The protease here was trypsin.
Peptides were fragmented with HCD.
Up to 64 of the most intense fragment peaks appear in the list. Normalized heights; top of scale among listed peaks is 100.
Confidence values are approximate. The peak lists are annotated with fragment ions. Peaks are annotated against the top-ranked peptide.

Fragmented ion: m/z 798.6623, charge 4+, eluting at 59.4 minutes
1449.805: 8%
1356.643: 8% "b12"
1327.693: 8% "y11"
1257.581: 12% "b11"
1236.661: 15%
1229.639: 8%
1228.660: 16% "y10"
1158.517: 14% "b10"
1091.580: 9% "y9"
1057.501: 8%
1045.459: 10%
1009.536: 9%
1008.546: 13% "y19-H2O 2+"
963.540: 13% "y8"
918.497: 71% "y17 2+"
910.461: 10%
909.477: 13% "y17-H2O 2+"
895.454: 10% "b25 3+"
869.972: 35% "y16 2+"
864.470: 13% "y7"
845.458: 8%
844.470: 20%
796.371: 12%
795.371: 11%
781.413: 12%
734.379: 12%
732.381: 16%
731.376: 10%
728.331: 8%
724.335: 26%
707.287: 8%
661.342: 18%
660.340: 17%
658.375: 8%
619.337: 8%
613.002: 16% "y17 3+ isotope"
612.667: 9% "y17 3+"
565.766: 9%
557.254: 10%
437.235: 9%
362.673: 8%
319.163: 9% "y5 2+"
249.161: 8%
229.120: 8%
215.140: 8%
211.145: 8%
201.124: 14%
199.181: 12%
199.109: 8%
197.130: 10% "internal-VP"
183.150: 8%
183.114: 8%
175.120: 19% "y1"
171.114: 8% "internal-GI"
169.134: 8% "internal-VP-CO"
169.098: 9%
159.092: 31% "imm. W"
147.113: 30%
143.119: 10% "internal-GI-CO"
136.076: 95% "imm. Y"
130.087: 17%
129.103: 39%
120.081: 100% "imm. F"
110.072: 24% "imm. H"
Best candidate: WGSNAFHNMLVVPPGSGIVHQVNLEYLGR
Chance of being right: 90%
Close rivals: none found
Mods: none
Chemical formula: C145H219N41O39S
Mass error: +2.1 ppm
Intensity explained: 55%
Order not shown by the fragments: W1-L10, P14-I18, N23-L24, Y26-G28